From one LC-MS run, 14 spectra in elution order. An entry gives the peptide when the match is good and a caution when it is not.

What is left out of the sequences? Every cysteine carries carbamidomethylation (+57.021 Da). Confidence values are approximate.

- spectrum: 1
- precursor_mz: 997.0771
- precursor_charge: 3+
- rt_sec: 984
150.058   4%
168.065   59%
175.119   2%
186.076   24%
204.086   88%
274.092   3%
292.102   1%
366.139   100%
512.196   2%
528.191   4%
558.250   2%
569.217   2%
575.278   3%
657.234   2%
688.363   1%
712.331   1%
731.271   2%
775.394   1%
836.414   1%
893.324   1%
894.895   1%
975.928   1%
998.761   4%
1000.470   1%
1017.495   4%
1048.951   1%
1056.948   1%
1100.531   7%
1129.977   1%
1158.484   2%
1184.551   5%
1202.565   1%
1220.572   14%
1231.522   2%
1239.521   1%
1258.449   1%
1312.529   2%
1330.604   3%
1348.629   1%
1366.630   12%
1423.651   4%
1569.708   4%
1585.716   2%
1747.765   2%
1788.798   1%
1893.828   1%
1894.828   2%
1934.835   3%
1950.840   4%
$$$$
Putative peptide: NQSLPSSER carrying about 1972 Da of N-glycan of unsettled composition - 90%
Observed mass: 2988.209 Da
Ion assignments: y1 = 175.119, y5 = 575.278, y6 = 688.363, y7 = 775.394, y5-17 = 558.250, oxonium HexNAc-2H2O = 168.065, oxonium HexNAc-H2O = 186.076, oxonium HexNAc = 204.086, oxonium HexHexNAc = 366.139, oxonium HexHexNAcFuc = 512.196, oxonium Hex2HexNAc = 528.191, Y2^2+ = 712.331, Y0 = 1017.495, Y1 = 1220.572, Y1+Fuc = 1366.630, Y2 = 1423.651, Y2+Fuc = 1569.708, Y3 = 1585.716, Y4 = 1747.765

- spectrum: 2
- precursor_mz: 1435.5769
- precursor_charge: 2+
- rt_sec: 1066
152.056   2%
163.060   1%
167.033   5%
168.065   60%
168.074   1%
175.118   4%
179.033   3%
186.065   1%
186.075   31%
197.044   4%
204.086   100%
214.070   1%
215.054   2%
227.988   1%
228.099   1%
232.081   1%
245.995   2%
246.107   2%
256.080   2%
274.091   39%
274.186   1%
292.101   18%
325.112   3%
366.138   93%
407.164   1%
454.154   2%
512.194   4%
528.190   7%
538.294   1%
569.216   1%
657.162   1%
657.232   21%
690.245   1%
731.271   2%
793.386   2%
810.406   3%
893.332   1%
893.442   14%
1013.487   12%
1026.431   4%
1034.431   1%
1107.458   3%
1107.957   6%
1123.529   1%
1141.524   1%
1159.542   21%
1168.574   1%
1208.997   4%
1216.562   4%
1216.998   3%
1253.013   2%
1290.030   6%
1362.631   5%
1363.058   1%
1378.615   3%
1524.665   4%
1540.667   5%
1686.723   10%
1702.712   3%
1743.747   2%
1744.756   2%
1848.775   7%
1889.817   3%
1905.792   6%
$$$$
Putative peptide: GTN[Glycan:HexNAc4Hex5Fuc1NeuAc1]YTVR - 90%
Matched intensity: 77%
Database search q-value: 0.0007
Observed mass: 2869.139 Da
Ion assignments: y1 = 175.118, y2 = 274.186, y4 = 538.294, oxonium HexNAc-2H2O = 168.065, oxonium HexNAc-H2O = 186.075, oxonium HexNAc = 204.086, oxonium NeuAc-H2O = 274.091, oxonium NeuAc = 292.101, oxonium HexHexNAc = 366.138, oxonium HexHexNAcFuc = 512.194, oxonium Hex2HexNAc = 528.190, oxonium HexHexNAcNeuAc = 657.232, Y0 = 810.406, Y1 = 1013.487, Y1+Fuc = 1159.542, Y2 = 1216.562, Y2+Fuc = 1362.631, Y3 = 1378.615, Y4 = 1540.667, Y5 = 1702.712

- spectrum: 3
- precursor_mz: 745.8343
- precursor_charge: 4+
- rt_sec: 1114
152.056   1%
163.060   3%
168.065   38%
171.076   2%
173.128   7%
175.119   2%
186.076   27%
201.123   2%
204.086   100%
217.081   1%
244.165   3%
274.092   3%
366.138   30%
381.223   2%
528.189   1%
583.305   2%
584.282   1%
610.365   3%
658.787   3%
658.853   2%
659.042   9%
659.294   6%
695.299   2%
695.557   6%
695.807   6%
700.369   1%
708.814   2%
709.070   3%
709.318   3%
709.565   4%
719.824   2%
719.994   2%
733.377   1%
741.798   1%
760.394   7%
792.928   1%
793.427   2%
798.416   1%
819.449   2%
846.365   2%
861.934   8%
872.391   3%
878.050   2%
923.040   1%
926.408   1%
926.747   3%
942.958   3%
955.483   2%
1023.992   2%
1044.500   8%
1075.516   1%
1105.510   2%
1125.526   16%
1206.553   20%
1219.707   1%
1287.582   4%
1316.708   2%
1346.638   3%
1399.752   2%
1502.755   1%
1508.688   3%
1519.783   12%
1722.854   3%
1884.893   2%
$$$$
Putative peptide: KLN[Glycan:HexNAc5Hex4]YTLSQGHR - 90%
Matched intensity: 62%
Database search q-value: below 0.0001
Observed mass: 2979.308 Da
Ion assignments: y1 = 175.119, y5 = 584.282, y7 = 798.416, y9 = 1075.516, oxonium HexNAc-2H2O = 168.065, oxonium HexNAc-H2O = 186.076, oxonium HexNAc = 204.086, oxonium HexHexNAc = 366.138, oxonium Hex2HexNAc = 528.189, Y0^2+ = 658.853, Y1^2+ = 760.394, Y2^2+ = 861.934, Y3^2+ = 942.958, Y4^2+ = 1023.992, Y0 = 1316.708, Y1 = 1519.783, Y2 = 1722.854, Y3 = 1884.893, internal-LS-28 = 173.128, internal-LS = 201.123

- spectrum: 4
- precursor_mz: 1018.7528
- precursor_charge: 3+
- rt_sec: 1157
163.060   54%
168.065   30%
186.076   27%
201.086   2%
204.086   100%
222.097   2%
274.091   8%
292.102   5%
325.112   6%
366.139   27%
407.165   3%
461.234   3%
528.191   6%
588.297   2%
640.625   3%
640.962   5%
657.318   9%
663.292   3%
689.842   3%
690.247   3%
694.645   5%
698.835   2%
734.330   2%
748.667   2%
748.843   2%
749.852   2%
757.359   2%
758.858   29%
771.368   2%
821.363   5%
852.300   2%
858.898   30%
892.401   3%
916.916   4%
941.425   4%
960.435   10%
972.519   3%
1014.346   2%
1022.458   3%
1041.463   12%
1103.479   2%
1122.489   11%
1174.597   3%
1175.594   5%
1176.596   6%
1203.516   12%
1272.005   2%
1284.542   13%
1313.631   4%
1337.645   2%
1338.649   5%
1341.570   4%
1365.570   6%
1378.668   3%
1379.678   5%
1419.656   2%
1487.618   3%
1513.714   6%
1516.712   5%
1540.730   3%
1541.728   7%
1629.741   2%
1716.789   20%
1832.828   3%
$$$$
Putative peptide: AEPPLNASASDQGEK with an N-glycan of about 1541 Da, composition not settled - 90%
Observed mass: 3053.237 Da
Ion assignments: y4 = 461.234, y6 = 663.292, y7 = 734.330, y8 = 821.363, y9 = 892.401, y13 = 1313.631, y13^2+ = 657.318, b2 = 201.086, oxonium HexNAc-2H2O = 168.065, oxonium HexNAc-H2O = 186.076, oxonium HexNAc = 204.086, oxonium HexHexNAc = 366.139, oxonium Hex2HexNAc = 528.191, Y2^3+ = 640.625, Y3^3+ = 694.645, Y4^3+ = 748.667, Y0^2+ = 757.359, Y1^2+ = 858.898, Y2^2+ = 960.435, Y3^2+ = 1041.463, Y4^2+ = 1122.489, Y5^2+ = 1203.516, Y0 = 1513.714, Y1 = 1716.789, Y2^3+ iso1 = 640.962

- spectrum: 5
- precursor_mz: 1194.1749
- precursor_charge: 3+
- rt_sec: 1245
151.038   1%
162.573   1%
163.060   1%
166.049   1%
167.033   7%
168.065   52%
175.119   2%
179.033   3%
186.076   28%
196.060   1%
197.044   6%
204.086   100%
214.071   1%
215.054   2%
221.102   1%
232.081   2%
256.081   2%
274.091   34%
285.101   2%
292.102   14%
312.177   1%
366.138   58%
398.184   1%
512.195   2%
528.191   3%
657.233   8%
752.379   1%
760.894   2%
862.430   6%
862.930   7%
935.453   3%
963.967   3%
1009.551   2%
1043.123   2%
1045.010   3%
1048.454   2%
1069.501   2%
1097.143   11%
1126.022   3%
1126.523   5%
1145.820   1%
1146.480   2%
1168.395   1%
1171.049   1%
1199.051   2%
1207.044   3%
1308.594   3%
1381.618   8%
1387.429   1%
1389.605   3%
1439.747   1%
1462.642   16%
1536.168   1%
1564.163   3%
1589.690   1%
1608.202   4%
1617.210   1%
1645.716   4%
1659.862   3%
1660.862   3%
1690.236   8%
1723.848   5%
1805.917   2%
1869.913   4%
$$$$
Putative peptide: M[Oxidation]HLN[Glycan:HexNAc4Hex5Fuc1NeuAc1]GSNVQVLHR - 90%
Matched intensity: 74%
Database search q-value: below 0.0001
Observed mass: 3579.503 Da
Ion assignments: y1 = 175.119, y2 = 312.177, y9 = 1009.551, b2 = 285.101, b3 = 398.184, b2-64 = 221.102, oxonium HexNAc-2H2O = 168.065, oxonium HexNAc-H2O = 186.076, oxonium HexNAc = 204.086, oxonium NeuAc-H2O = 274.091, oxonium NeuAc = 292.102, oxonium HexHexNAc = 366.138, oxonium HexHexNAcFuc = 512.195, oxonium Hex2HexNAc = 528.191, oxonium HexHexNAcNeuAc = 657.233, Y0^2+ = 760.894, Y1^2+ = 862.430, Y1+Fuc^2+ = 935.453, Y2^2+ = 963.967, Y4^2+ = 1126.022, Y5^2+ = 1207.044, Y1 = 1723.848, Y1+Fuc = 1869.913, Y1^2+ iso1 = 862.930, Y4^2+ iso1 = 1126.523

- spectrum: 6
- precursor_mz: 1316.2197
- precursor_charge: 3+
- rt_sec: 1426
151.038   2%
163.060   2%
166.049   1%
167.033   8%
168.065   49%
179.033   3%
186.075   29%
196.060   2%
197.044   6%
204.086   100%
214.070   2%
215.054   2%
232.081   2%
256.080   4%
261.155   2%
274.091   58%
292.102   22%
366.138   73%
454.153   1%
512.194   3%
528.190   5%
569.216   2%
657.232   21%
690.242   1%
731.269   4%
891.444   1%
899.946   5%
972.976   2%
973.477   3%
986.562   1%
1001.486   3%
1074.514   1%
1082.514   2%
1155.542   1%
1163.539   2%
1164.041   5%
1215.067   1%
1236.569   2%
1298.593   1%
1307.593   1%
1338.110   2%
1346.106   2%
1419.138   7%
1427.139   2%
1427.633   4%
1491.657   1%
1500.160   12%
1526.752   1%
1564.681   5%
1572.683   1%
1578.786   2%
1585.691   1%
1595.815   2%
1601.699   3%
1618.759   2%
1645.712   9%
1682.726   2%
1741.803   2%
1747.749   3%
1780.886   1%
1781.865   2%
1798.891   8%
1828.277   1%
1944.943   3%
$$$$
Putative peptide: no peptide assigned
Observed mass: 3945.637 Da

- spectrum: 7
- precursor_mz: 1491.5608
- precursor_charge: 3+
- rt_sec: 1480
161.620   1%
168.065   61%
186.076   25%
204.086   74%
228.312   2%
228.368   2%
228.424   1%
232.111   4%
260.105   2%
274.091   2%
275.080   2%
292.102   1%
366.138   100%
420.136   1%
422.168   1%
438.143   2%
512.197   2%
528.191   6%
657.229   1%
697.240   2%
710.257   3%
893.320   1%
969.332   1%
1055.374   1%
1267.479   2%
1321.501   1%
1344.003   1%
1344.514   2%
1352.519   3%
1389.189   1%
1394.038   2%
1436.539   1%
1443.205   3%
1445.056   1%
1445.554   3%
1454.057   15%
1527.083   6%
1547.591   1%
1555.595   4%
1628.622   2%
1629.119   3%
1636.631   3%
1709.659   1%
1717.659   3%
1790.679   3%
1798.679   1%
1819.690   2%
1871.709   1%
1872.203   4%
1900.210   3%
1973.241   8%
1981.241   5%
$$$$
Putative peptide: CVCNYLGTVQEHCNGSDCQCDK, glycosylated (about 1769 Da of glycan, composition uncertain) - 90%
Observed mass: 4471.661 Da
Ion assignments: y3 = 422.168, y5 = 710.257, y8 = 969.332, b2 = 260.105, b3 = 420.136, b5 = 697.240, a2 = 232.111, oxonium HexNAc-2H2O = 168.065, oxonium HexNAc-H2O = 186.076, oxonium HexNAc = 204.086, oxonium HexHexNAc = 366.138, oxonium HexHexNAcFuc = 512.197, oxonium Hex2HexNAc = 528.191, Y0^2+ = 1352.519, Y1^2+ = 1454.057, Y1+Fuc^2+ = 1527.083, Y2^2+ = 1555.595, Y2+Fuc^2+ = 1628.622, Y3^2+ = 1636.631, Y5^2+ = 1798.679, internal-CN = 275.080, internal-CNY = 438.143, Y2+Fuc^2+ iso1 = 1629.119

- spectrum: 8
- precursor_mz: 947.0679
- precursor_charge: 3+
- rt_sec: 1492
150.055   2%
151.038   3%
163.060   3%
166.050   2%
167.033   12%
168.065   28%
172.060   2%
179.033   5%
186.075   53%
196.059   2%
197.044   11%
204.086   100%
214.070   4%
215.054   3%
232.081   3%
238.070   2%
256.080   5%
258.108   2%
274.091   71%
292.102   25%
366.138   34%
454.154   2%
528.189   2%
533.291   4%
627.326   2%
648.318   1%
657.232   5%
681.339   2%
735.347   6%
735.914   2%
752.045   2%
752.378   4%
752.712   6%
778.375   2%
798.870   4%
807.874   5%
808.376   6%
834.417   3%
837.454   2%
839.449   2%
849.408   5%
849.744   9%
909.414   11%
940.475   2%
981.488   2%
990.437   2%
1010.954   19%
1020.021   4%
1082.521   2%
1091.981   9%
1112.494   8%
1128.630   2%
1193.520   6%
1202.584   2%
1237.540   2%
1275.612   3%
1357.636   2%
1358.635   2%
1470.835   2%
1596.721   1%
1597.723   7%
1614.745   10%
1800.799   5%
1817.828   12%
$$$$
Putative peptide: QESSTTFVSDGSLEK + O-linked sugar of composition HexNAc3Hex2NeuAc1 (+1224.439 Da) (site open) - 90%
Observed mass: 2838.182 Da
Ion assignments: y5 = 533.291, y6 = 648.318, y7 = 735.347, y8 = 834.417, y9 = 981.488, y10 = 1082.521, y13 = 1357.636, b2 = 258.108, oxonium HexNAc-2H2O = 168.065, oxonium HexNAc-H2O = 186.075, oxonium HexNAc = 204.086, oxonium NeuAc-H2O = 274.091, oxonium NeuAc = 292.102, oxonium HexHexNAc = 366.138, oxonium Hex2HexNAc = 528.189, oxonium HexHexNAcNeuAc = 657.232, Y0^2+ = 807.874, Y1^2+ = 909.414, Y0 = 1614.745, Y1 = 1817.828, Y0^2+ iso1 = 808.376, y13 iso1 = 1358.635

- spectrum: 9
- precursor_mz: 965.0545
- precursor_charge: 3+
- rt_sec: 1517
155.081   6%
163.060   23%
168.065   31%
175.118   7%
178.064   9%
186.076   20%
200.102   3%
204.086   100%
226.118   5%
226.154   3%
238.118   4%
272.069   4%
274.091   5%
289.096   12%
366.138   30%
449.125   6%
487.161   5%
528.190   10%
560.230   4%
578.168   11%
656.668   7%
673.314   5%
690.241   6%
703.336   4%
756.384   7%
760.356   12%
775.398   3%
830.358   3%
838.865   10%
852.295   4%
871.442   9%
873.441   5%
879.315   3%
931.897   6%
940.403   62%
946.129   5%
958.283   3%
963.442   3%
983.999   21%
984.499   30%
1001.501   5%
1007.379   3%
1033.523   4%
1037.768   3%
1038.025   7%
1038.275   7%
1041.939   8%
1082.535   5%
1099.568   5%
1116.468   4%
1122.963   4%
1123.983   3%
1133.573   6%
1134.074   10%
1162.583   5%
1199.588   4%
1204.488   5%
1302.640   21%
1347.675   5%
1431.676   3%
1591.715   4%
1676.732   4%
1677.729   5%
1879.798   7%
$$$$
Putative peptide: CQCEPGFQLGPNN[Glycan:HexNAc2Hex5]R - 90%
Matched intensity: 55%
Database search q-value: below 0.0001
Observed mass: 2892.142 Da
Ion assignments: y1 = 175.118, y10 = 1099.568, b2 = 289.096, b3 = 449.125, b4 = 578.168, b7 = 879.315, b8 = 1007.379, y10-17 = 1082.535, b2-17 = 272.069, oxonium HexNAc-2H2O = 168.065, oxonium HexNAc-H2O = 186.076, oxonium HexNAc = 204.086, oxonium HexHexNAc = 366.138, oxonium Hex2HexNAc = 528.190, Y0^2+ = 838.865, Y1^2+ = 940.403, Y2^2+ = 1041.939, Y3^2+ = 1122.963, Y0 = 1676.732, Y1 = 1879.798, internal-PG = 155.081, Y0 iso1 = 1677.729

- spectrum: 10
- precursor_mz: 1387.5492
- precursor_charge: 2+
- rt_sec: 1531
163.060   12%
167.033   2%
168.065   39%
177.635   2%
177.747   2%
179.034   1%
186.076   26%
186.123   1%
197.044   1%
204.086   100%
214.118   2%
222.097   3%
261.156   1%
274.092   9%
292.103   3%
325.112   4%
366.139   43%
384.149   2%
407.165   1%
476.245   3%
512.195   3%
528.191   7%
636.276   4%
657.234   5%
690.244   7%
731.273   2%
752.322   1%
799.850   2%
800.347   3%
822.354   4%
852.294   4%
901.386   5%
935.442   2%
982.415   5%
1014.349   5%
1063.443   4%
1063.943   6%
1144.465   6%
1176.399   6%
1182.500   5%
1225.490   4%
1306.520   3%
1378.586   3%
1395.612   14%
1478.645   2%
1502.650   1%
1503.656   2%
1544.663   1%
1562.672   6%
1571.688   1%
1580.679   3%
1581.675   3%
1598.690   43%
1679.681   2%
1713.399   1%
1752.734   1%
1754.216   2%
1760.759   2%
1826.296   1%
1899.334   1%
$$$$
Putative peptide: NVSCLWCNTNK plus an N-glycan near 1378 Da; its composition is open - 90%
Observed mass: 2773.084 Da
Ion assignments: y2 = 261.156, y4 = 476.245, y5 = 636.276, y6 = 822.354, y7 = 935.442, y9 = 1182.500, b2 = 214.118, a2 = 186.123, oxonium HexNAc-2H2O = 168.065, oxonium HexNAc-H2O = 186.076, oxonium HexNAc = 204.086, oxonium HexHexNAc = 366.139, oxonium Hex2HexNAc = 528.191, Y1^2+ = 799.850, Y2^2+ = 901.386, Y3^2+ = 982.415, Y4^2+ = 1063.443, Y5^2+ = 1144.465, Y0 = 1395.612, Y1 = 1598.690, Y1^2+ iso1 = 800.347, Y4^2+ iso1 = 1063.943

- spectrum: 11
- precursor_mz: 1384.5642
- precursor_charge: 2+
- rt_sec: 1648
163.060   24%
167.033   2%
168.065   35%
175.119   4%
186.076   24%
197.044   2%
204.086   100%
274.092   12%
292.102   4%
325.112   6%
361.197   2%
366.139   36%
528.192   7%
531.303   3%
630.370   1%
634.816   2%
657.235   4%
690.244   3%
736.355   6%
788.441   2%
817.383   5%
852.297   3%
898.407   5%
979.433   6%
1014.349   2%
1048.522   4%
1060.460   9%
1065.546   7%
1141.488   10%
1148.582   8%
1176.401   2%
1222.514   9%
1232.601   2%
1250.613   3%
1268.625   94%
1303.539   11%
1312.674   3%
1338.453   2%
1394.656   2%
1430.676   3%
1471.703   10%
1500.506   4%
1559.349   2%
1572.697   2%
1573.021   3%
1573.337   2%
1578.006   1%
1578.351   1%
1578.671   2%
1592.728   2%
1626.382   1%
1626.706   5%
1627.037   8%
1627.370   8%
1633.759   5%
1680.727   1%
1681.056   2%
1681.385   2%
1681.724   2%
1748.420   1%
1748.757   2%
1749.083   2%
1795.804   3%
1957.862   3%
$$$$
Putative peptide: YNGTVGLWR with an N-glycan of about 1703 Da, composition not settled - 90%
Observed mass: 2767.114 Da
Ion assignments: y1 = 175.119, y2 = 361.197, y4 = 531.303, y5 = 630.370, y7 = 788.441, oxonium HexNAc-2H2O = 168.065, oxonium HexNAc-H2O = 186.076, oxonium HexNAc = 204.086, oxonium HexHexNAc = 366.139, oxonium Hex2HexNAc = 528.192, Y1^2+ = 634.816, Y2^2+ = 736.355, Y3^2+ = 817.383, Y4^2+ = 898.407, Y5^2+ = 979.433, Y0 = 1065.546, Y1 = 1268.625, Y2 = 1471.703, Y3 = 1633.759, Y4 = 1795.804, Y5 = 1957.862

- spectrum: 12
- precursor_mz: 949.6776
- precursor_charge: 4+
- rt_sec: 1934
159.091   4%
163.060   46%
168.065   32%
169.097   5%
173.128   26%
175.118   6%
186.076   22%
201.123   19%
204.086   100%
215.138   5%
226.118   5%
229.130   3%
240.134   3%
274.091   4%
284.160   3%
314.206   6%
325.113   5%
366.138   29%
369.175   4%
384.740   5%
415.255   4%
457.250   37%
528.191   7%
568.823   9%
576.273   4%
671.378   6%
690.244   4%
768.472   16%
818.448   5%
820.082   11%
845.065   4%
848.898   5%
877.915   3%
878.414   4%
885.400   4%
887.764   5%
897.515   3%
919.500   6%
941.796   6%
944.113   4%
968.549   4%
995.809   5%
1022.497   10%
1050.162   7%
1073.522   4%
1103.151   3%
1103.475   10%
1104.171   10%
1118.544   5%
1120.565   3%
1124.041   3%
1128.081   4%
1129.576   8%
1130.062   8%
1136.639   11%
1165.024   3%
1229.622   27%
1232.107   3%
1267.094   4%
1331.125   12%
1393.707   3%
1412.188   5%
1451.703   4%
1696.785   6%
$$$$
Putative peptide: TVLTPATNHMGNVTFTIPANR with an N-glycan of about 1541 Da, composition not settled - 90%
Observed mass: 3794.681 Da
Ion assignments: y1 = 175.118, y4 = 457.250, y4^2+ = 229.130, y6 = 671.378, y7 = 818.448, y8 = 919.500, b2 = 201.123, b3 = 314.206, b4 = 415.255, a2 = 173.128, oxonium HexNAc-2H2O = 168.065, oxonium HexNAc-H2O = 186.076, oxonium HexNAc = 204.086, oxonium HexHexNAc = 366.138, oxonium Hex2HexNAc = 528.191, Y1^3+ = 820.082, Y3^3+ = 941.796, Y4^3+ = 995.809, Y0^2+ = 1128.081, Y1^2+ = 1229.622, Y3^2+ = 1412.188, internal-PA = 169.097, internal-LT = 215.138

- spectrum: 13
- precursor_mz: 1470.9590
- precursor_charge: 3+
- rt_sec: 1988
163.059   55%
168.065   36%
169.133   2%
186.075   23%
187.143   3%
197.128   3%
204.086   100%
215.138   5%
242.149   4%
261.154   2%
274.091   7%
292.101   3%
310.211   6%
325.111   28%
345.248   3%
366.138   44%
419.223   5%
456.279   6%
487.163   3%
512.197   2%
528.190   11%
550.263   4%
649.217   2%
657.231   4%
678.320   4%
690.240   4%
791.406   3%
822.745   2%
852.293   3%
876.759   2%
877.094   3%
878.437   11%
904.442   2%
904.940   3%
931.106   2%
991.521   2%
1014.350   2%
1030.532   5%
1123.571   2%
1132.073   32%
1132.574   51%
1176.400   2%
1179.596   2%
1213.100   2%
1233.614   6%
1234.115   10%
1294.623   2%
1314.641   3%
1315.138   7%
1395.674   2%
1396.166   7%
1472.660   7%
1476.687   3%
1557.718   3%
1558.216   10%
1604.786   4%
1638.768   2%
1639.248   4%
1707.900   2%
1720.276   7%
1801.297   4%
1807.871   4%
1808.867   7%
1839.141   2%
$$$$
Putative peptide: LTLQPVDNSTISLQMGTNK plus an N-glycan near 2351 Da; its composition is open - 90%
Observed mass: 4409.855 Da
Ion assignments: y2 = 261.154, y4 = 419.223, y5 = 550.263, y6 = 678.320, y7 = 791.406, y8 = 878.437, y9 = 991.521, y11 = 1179.596, y15 = 1604.786, b2 = 215.138, b4 = 456.279, b2-18 = 197.128, b3-18 = 310.211, a2 = 187.143, oxonium HexNAc-2H2O = 168.065, oxonium HexNAc-H2O = 186.075, oxonium HexNAc = 204.086, oxonium HexHexNAc = 366.138, oxonium Hex2HexNAc = 528.190, Y2^3+ = 822.745, Y3^3+ = 876.759, Y0^2+ = 1030.532, Y1^2+ = 1132.073, Y2^2+ = 1233.614, Y3^2+ = 1314.641, Y4^2+ = 1395.674, Y5^2+ = 1476.687, internal-LQ = 242.149, Y3^3+ iso1 = 877.094, Y1^2+ iso1 = 1132.574, Y2^2+ iso1 = 1234.115, Y3^2+ iso1 = 1315.138

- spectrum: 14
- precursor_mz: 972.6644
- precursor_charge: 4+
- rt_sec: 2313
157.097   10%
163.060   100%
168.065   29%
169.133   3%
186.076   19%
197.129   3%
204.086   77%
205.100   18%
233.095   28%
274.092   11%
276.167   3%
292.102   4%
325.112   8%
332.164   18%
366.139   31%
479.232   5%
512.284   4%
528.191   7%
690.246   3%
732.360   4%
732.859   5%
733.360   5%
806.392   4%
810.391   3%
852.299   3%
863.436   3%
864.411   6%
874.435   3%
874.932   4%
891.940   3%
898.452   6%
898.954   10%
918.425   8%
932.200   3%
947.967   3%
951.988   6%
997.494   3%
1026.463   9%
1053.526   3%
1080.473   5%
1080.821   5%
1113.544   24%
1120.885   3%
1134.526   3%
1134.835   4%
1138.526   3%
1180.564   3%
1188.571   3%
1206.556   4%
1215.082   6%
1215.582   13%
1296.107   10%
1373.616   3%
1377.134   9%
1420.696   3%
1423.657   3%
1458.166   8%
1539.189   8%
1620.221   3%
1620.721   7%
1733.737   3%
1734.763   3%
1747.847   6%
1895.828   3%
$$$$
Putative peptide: TMVFPVMYLNESVHIDK, glycosylated (about 1865 Da of glycan, composition uncertain) - 90%
Observed mass: 3886.628 Da
Ion assignments: y4 = 512.284, b2 = 233.095, b3 = 332.164, b4 = 479.232, b7 = 806.392, y7-17 = 810.391, a2 = 205.100, oxonium HexNAc-2H2O = 168.065, oxonium HexNAc-H2O = 186.076, oxonium HexNAc = 204.086, oxonium HexHexNAc = 366.139, oxonium Hex2HexNAc = 528.191, Y3^3+ = 864.411, Y4^3+ = 918.425, Y1^2+ = 1113.544, Y2^2+ = 1215.082, Y3^2+ = 1296.107, Y4^2+ = 1377.134, Y5^2+ = 1458.166, internal-PV-28 = 169.133, internal-PV = 197.129, Y2^2+ iso1 = 1215.582

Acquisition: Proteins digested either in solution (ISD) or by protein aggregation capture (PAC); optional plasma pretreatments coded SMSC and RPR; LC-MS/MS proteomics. The enzyme used for digestion was trypsin. Spectra were acquired by HCD fragmentation.